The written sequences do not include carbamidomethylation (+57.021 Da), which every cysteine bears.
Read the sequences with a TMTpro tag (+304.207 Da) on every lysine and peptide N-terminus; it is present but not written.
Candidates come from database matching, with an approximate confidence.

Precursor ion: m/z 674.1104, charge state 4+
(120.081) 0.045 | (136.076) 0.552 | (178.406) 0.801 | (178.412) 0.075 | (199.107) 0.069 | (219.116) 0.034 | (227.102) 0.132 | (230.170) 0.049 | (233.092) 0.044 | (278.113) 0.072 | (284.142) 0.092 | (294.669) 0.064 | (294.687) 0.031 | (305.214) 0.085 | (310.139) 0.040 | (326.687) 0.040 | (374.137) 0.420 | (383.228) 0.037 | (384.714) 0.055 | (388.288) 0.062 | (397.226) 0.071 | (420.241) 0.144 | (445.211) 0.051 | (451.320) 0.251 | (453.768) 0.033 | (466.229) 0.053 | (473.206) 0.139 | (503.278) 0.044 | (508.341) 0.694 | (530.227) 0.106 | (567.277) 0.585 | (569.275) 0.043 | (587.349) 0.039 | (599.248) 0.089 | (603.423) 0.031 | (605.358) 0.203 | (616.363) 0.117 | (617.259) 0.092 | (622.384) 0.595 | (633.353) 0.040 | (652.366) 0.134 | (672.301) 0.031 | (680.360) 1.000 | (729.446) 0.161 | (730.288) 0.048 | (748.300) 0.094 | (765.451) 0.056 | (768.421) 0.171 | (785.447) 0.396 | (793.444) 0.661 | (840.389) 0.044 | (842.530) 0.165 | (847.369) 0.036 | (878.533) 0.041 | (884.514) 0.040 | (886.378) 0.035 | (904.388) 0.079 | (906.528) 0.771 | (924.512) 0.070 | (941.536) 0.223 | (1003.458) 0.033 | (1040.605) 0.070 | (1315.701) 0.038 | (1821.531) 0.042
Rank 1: DM[+15.9949]IILPEM[+15.9949]VGSMVGVYNGK
Match confidence: 85%
Other possibilities: DM[+15.9949]IILPEMVGSM[+15.9949]VGVYNGK, probability 10%
The doubt is over which residue is modified.
Precursor mass error: -0.4 ppm | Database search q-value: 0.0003 | Protein: Small ribosomal subunit protein uS19 (RPS15, P62841) | Protein's organism: Homo sapiens | Neutral mass: 2692.412 Da
Marked peaks (top candidate):
(120.081) 0.045 <?> | (136.076) 0.552 <immonium Y> | (178.406) 0.801 <?> | (178.412) 0.075 <?> | (199.107) 0.069 <internal-PE-CO> | (219.116) 0.034 <?> | (227.102) 0.132 <internal-PE> | (230.170) 0.049 <?> | (233.092) 0.044 <?> | (278.113) 0.072 <internal-YN> | (284.142) 0.092 <?> | (294.669) 0.064 <?> | (294.687) 0.031 <?> | (305.214) 0.085 <intact tag> | (310.139) 0.040 <?> | (326.687) 0.040 <?> | (374.137) 0.420 <internal-PEM[+15.9949]> | (383.228) 0.037 <?> | (384.714) 0.055 <y4-NH3^2> | (388.288) 0.062 <?> | (397.226) 0.071 <?> | (420.241) 0.144 <b1> | (445.211) 0.051 <?> | (451.320) 0.251 <y1> | (453.768) 0.033 <?> | (466.229) 0.053 <?> | (473.206) 0.139 <internal-PEM[+15.9949]V> | (503.278) 0.044 <b2-CH4SO> | (508.341) 0.694 <y2> | (530.227) 0.106 <internal-PEM[+15.9949]VG> | (567.277) 0.585 <b2> | (569.275) 0.043 <?> | (587.349) 0.039 <?> | (599.248) 0.089 <?> | (603.423) 0.031 <?> | (605.358) 0.203 <y3-NH3> | (616.363) 0.117 <b3-CH4SO> | (617.259) 0.092 <internal-PEM[+15.9949]VGS> | (622.384) 0.595 <y3> | (633.353) 0.040 <?> | (652.366) 0.134 <a3> | (672.301) 0.031 <?> | (680.360) 1.000 <b3> | (729.446) 0.161 <b4-CH4SO> | (730.288) 0.048 <?> | (748.300) 0.094 <?> | (765.451) 0.056 <a4> | (768.421) 0.171 <y4-NH3> | (785.447) 0.396 <y4> | (793.444) 0.661 <b4> | (840.389) 0.044 <?> | (842.530) 0.165 <b5-CH4SO> | (847.369) 0.036 <?> | (878.533) 0.041 <a5> | (884.514) 0.040 <y5> | (886.378) 0.035 <?> | (904.388) 0.079 <?> | (906.528) 0.771 <b5> | (924.512) 0.070 <y6-NH3> | (941.536) 0.223 <y6> | (1003.458) 0.033 <?> | (1040.605) 0.070 <y7> | (1315.701) 0.038 <y10> | (1821.531) 0.042 <?>

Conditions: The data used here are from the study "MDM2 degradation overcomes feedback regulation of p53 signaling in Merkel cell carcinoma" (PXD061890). The sample under study is from Homo sapiens. Protease used: trypsin. Recorded with HCD fragmentation (instrument: Orbitrap Fusion Lumos).